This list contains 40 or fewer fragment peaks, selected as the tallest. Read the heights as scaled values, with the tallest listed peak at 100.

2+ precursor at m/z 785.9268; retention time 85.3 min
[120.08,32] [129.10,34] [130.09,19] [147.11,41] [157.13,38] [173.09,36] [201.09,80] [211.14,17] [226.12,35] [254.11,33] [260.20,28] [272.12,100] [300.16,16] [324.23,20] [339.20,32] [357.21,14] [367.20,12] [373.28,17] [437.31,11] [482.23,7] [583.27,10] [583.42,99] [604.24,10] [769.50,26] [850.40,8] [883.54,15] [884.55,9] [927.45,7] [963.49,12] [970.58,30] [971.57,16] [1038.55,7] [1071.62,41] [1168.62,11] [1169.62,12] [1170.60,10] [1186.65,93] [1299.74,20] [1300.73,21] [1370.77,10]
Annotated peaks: y1 +K at 147.11; y2 +L at 260.20; y3 +L at 373.28; y5 +PL at 583.42; y6 +W at 769.50; y7 +N at 883.54; y8 +S at 970.58; y9 +T at 1071.62; y10 +D at 1186.65; y11 +I at 1299.74; y12 +A at 1370.77; b2 +EA at 201.09; b3 +A at 272.12; y1-H2O at 129.10; y1-NH3 at 130.09; y10-NH3 at 1169.62; b3-H2O at 254.11; b4-H2O at 367.20; b5-H2O at 482.23; b6-H2O at 583.27; a2 at 173.09; int(PL) at 211.14; int(AID) at 300.16; int(PLL) at 324.23; int(PLLL) at 437.31; y11 isotope at 1300.73
What it could be:
1) EAAIDTSNWPLLLK | 99%
Mods: none
Molecular formula: C72H115N17O22
Monoisotopic mass: 1569.8403 Da
Mass error: -0.8 ppm
Bonds covered: 11 of 13
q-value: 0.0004
Protein: H/ACA ribonucleoprotein complex subunit 4, putative (PF3D7_1417500, Q8ILS0)
Organism: Plasmodium falciparum

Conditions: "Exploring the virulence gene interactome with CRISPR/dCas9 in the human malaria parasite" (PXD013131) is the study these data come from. Sample organism: Plasmodium falciparum 3D7. Experimental condition: strain: 3D7. The peptides result from digestion with trypsin. Note that the data were acquired on Q Exactive HF-X with HCD fragmentation.